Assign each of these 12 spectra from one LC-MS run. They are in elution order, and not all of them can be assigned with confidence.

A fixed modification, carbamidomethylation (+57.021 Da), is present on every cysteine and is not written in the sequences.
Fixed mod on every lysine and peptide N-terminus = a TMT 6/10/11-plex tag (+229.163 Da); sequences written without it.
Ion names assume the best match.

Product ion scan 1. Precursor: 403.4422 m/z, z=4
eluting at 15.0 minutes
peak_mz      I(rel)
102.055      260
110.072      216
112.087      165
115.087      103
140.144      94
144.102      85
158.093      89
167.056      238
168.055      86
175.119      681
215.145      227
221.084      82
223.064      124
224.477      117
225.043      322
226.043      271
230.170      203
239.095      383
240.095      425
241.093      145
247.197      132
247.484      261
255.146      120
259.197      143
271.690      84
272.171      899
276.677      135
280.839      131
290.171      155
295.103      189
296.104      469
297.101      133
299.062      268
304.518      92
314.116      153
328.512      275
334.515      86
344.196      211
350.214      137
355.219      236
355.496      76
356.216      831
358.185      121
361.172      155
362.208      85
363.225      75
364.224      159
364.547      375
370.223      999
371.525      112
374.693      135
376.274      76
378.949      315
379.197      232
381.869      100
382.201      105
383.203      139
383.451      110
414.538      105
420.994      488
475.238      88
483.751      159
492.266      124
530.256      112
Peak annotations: y1 (175.119), y2 (272.171), y4 (530.256), b2^2+ (271.690), b3^3+ (224.477), b6^3+ (361.172), y1-NH3 (158.093), y2-NH3 (255.146), y3-H2O (383.203), b6-H3PO4^2+ (492.266), precursor-H3PO4^4+ (378.949), Imm-E (102.055), Imm-R-NH3 (112.087), intact tag (230.170), precursor-H3PO4^4+ M+1 (379.197)
Candidates:
  RRES[+79.9663]QDEEPR 98%
Precursor mass error: -1.0 ppm; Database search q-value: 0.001

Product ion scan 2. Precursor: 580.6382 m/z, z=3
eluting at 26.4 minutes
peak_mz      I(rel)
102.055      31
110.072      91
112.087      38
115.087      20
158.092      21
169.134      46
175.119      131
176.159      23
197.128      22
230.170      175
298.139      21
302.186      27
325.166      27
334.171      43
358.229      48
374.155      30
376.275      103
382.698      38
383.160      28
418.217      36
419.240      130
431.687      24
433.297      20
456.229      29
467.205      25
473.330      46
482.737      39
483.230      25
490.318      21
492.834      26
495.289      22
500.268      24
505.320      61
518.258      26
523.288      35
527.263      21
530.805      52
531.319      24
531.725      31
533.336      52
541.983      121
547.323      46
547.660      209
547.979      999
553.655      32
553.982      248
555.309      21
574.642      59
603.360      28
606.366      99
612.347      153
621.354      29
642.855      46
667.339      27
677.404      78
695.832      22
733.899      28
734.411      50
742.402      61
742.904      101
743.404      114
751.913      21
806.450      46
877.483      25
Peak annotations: y1 (175.119), y3 (419.240), b1 (358.229), b2 (495.289), y1-NH3 (158.092), y9-H3PO4^2+ (642.855), b7-H3PO4^2+ (612.347), b9-H3PO4^2+ (734.411), precursor-H3PO4^3+ (547.979), precursor-H2O^3+ (574.642), Imm-H (110.072), Imm-R-NH3 (112.087), intact tag (230.170)
Candidates:
  QHNTSKS[+79.9663]PFR 80%
  QHNTS[+79.9663]KSPFR 5%
Localization is not certain.

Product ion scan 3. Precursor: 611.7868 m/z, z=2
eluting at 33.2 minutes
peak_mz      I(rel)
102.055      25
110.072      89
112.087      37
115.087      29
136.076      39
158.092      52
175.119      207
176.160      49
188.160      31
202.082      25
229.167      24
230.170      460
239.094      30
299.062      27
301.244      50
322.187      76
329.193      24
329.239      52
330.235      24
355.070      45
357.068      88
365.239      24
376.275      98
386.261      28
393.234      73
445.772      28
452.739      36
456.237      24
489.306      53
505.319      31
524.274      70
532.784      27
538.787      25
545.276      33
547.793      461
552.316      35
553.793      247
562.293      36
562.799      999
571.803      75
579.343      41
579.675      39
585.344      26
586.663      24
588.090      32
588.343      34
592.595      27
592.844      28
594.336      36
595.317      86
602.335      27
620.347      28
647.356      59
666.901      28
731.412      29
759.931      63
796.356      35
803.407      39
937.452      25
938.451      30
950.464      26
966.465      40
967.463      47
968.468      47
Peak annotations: y1 (175.119), y2 (322.187), b1 (329.239), b2 (386.261), b5 (647.356), y1-NH3 (158.092), y8-H3PO4 (796.356), b7-H3PO4 (803.407), a1 (301.244), precursor-H3PO4^2+ (562.799), Imm-R-NH3 (112.087), intact tag (230.170)
Candidates:
  VGSSSSS[+79.9663]FR 55%
  VGSSSS[+79.9663]SFR 25%
  VGSS[+79.9663]SSSFR 5%
Localization is not certain.

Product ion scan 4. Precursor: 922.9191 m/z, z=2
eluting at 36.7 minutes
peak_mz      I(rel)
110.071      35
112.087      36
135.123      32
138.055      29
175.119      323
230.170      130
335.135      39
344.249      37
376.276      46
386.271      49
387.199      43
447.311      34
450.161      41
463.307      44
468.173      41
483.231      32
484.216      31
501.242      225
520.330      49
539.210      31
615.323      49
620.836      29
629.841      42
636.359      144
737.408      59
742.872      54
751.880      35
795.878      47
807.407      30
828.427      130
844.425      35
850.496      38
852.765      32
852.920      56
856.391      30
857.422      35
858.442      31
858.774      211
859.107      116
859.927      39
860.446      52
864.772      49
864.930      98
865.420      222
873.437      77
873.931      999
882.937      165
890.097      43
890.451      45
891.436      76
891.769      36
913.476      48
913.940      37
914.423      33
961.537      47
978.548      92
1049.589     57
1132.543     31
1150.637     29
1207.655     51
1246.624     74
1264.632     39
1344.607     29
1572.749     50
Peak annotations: y1 (175.119), y3 (387.199), y4 (501.242), y9 (1132.543), b1 (386.271), b8 (1344.607), y4-H2O (483.231), y4-NH3 (484.216), b3-H3PO4 (615.323), b8-H3PO4 (1246.624), b11-H3PO4 (1572.749), precursor-H3PO4^2+ (873.931), Imm-R-NH3 (112.087), intact tag (230.170)
Candidates:
  RCS[+79.9663]IFQQDNPDR 90%
Precursor mass error: -0.2 ppm; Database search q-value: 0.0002

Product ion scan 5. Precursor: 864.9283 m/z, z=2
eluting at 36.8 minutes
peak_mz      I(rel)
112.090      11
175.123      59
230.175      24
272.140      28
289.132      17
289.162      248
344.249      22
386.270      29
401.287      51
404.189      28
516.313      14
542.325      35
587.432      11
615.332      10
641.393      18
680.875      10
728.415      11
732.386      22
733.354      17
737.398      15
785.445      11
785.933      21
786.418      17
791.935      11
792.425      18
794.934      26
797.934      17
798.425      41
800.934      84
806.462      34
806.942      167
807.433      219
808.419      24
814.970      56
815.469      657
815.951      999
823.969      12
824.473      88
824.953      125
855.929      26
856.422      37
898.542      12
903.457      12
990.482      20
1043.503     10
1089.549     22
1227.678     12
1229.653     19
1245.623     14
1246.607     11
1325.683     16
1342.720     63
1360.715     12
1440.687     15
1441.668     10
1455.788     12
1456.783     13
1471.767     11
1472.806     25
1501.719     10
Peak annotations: y2 (289.162), y3 (404.189), y6 (733.354), y8 (903.457), y9 (990.482), y10 (1089.549), b1 (386.270), b10 (1325.683), b11 (1440.687), y2-NH3 (272.140), y12-H3PO4 (1245.623), b3-H3PO4 (542.325), b4-H3PO4 (641.393), b5-H3PO4 (728.415), b6-H3PO4 (785.445), b7-H3PO4 (898.542), b10-H3PO4 (1227.678), b11-H3PO4 (1342.720), b12-H3PO4 (1456.783), precursor-H3PO4^2+ (815.951), precursor-H2O^2+ (855.929), precursor-NH3^2+ (856.422)
Candidates:
  RSS[+79.9663]VSGISLEDNR 50%
  RS[+79.9663]SVSGISLEDNR 50%
Localization is not certain.

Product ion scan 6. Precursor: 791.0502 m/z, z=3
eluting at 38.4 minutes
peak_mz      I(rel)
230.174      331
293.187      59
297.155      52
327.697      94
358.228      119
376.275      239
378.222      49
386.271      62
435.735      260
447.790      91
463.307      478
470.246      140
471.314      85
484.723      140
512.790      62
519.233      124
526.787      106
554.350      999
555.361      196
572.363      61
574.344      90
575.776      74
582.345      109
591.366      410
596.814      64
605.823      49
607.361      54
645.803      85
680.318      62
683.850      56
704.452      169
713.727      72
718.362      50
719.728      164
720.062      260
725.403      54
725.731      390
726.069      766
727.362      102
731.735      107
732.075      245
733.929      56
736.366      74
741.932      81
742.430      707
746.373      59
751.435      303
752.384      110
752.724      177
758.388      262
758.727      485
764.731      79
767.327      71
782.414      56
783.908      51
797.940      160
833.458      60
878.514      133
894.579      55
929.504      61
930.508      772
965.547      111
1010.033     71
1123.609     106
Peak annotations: y1 (376.275), y2 (463.307), y3 (591.366), y4 (704.452), y6 (878.514), y7 (965.547), y9 (1123.609), b1 (386.271), b3^2+ (293.187), b6^2+ (484.723), y3-NH3 (574.344), b4-H3PO4^2+ (327.697), b5-H3PO4^2+ (378.222), b6-H3PO4^2+ (435.735), b7-H3PO4^2+ (519.233), b8-H3PO4^2+ (575.776), precursor-H3PO4^3+ (758.388), precursor-H3PO4^3+ M+1 (758.727)
Candidates:
  RAQS[+79.9663]TDS[+79.9663]LGTSSSLQSK 90%
  RAQST[+79.9663]DS[+79.9663]LGTSSSLQSK 5%
Localization is not certain.
Precursor mass error: +2.2 ppm; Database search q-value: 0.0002

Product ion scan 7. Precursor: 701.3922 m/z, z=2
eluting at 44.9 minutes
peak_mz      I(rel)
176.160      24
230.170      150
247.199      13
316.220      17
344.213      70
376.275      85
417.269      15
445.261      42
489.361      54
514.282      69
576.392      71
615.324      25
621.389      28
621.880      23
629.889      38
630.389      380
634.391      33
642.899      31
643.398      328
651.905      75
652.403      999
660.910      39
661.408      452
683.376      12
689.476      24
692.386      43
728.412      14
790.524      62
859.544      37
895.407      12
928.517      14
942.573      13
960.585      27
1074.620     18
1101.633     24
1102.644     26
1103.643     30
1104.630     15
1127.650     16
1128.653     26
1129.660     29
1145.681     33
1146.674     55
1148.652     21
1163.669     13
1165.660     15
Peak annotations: y1 (376.275), y2 (489.361), y3 (576.392), y4 (689.476), y5 (790.524), b1 (344.213), b2 (445.261), y6-H3PO4 (859.544), y7-H3PO4 (960.585), b3-H3PO4 (514.282), b5-H3PO4 (728.412), b6-H2O (895.407), a1 (316.220), a2 (417.269), precursor-H3PO4^2+ (652.403), precursor-H2O^2+ (692.386), intact tag (230.170)
Candidates:
  NTS[+79.9663]TLSLK 98%
Precursor mass error: +1.2 ppm; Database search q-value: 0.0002

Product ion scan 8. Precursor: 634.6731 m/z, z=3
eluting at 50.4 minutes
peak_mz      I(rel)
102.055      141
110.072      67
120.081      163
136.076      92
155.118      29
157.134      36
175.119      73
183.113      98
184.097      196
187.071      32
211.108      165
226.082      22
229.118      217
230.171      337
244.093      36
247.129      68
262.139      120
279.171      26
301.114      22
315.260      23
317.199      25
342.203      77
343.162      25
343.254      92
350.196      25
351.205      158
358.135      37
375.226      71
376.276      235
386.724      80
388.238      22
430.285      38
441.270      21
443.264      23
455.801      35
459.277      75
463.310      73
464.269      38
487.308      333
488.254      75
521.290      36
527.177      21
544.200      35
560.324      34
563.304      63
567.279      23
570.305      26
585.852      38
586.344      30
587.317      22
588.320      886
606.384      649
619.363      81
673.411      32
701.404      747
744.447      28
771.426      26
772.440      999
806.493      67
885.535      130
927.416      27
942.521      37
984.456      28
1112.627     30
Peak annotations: y1 (376.276), b2 (459.277), b4 (701.404), b5 (772.440), y2-H2O (487.308), b2-H2O (441.270), a4 (673.411), a5 (744.447), Imm-E (102.055), Imm-H (110.072), intact tag (230.171)
Candidates:
  QTLEAIEDMHEK 75%
  QTELAIEDMHEK 10%
The order of two neighbouring residues is in doubt.

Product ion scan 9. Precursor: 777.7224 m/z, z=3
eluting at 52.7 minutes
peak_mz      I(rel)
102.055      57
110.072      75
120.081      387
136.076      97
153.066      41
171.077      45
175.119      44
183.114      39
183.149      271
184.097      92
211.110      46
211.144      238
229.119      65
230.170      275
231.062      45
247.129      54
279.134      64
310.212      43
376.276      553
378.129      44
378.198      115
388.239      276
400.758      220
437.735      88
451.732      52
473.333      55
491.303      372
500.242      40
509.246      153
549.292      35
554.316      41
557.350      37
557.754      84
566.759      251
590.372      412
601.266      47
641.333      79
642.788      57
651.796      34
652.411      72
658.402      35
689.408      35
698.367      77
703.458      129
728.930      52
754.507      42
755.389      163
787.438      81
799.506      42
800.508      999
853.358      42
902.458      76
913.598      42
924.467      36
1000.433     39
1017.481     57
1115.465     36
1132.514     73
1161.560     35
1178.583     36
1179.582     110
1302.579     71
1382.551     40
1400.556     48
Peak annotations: y1 (376.276), y2 (491.303), y3 (590.372), y4 (703.458), y5 (800.508), y5^2+ (400.758), y6 (913.598), b2 (388.239), b7 (853.358), b8 (1000.433), b9 (1115.465), b4-H3PO4 (554.316), b6-H3PO4 (698.367), b7-H3PO4 (755.389), b8-H3PO4 (902.458), b9-H3PO4 (1017.481), b10-H3PO4 (1132.514), b12-H2O (1400.556), int(LP-CO) (183.149), int(LP) (211.144), int(DD) (231.062), int(PLV) (310.212), int(FDD) (378.129), Imm-F (120.081), intact tag (230.170)
Candidates:
  GTPS[+79.9663]SGGFDDSTLPLVDK 60%
  GTPSS[+79.9663]GGFDDSTLPLVDK 40%
Localization is not certain.

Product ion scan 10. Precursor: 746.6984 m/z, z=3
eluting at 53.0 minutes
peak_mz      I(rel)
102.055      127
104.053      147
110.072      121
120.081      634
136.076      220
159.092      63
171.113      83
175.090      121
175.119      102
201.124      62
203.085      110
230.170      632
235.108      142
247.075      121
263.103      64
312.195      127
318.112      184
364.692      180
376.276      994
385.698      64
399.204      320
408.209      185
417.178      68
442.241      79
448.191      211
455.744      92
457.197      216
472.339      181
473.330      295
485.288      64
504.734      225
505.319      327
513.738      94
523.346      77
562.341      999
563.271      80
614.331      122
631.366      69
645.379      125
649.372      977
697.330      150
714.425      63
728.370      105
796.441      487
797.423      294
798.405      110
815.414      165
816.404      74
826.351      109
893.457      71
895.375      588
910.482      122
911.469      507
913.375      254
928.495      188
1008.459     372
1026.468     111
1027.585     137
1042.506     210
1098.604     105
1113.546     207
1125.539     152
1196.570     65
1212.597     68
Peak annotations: y1 (376.276), y2 (505.319), y3 (562.341), y4 (649.372), y5 (796.441), y6 (911.469), y7 (1042.506), y8 (1113.546), b5 (826.351), b7 (1026.468), b8 (1125.539), b9 (1196.570), y4-H2O (631.366), y6-H2O (893.457), b3-H3PO4 (485.288), b4-H3PO4 (614.331), b5-H3PO4 (728.370), b6-H3PO4 (815.414), b6-H2O (895.375), b7-H3PO4 (928.495), b7-H2O (1008.459), b9-H3PO4 (1098.604), int(VA) (171.113), int(AM-CO) (175.090), int(SL) (201.124), int(AM) (203.085), int(FS) (235.108), int(MD) (247.075), int(DF) (263.103), int(AMD) (318.112), int(VAMD) (417.178), Imm-E (102.055), Imm-M (104.053), Imm-F (120.081), intact tag (230.170)
Candidates:
  SVS[+79.9663]ENSLVAMDFSGEK 75%
  S[+79.9663]VSENSLVAMDFSGEK 20%
Localization is not certain.

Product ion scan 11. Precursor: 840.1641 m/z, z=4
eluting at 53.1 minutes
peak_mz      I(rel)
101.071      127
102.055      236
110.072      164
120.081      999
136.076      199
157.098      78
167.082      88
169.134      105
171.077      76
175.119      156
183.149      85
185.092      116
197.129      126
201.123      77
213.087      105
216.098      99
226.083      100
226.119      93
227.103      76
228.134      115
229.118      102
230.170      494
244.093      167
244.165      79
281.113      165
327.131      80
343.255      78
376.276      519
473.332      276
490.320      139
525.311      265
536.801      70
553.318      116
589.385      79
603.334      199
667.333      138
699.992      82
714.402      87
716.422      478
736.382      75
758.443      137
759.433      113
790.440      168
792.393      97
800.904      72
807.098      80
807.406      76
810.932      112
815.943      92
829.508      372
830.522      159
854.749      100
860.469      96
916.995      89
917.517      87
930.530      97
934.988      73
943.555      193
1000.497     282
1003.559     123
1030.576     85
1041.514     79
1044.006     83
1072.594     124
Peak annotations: y1 (376.276), y6^2+ (525.311), y15^3+ (699.992), b1 (343.255), b3 (603.334), b4 (716.422), b5 (829.508), b6 (943.555), b7 (1072.594), y10-H3PO4^2+ (736.382), y11-H3PO4^2+ (800.904), y15-H3PO4^2+ (1000.497), y16-H3PO4^2+ (1044.006), int(SP-CO) (157.098), int(SP-H2O) (167.082), int(SP) (185.092), int(SQ) (216.098), int(NE-H2O) (226.083), int(LN) (228.134), int(NE) (244.093), Imm-Q (101.071), Imm-E (102.055), Imm-H (110.072), Imm-F (120.081), intact tag (230.170)
Candidates:
  LMELLNETSPSSQETHDS[+79.9663]PFCLRK 75%
  LMELLNETSPSSQET[+79.9663]HDSPFCLRK 20%
Localization is not certain.

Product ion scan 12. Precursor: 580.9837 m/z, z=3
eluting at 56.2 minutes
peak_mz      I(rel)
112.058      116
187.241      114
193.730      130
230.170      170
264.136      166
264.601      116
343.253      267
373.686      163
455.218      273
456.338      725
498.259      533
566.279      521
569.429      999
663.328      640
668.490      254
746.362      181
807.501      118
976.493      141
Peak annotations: y4 (566.279), y5 (663.328), b1 (343.253), b2 (456.338), b4 (668.490), y6-H3PO4 (746.362), y6-H3PO4^2+ (373.686), intact tag (230.170)
Candidates:
  ILIVTQT[+79.9663]PPYMR 98%
Precursor mass error: +2.6 ppm

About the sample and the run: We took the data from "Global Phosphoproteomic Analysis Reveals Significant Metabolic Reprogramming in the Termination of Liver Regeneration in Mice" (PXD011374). Sample species: Mus musculus. Conditions of this sample: material: liver; extract: phosphopeptides (IMAC enrichment). Protein cleavage by trypsin. The fragmentation method was HCD, and the measurements were made on Q Exactive Plus.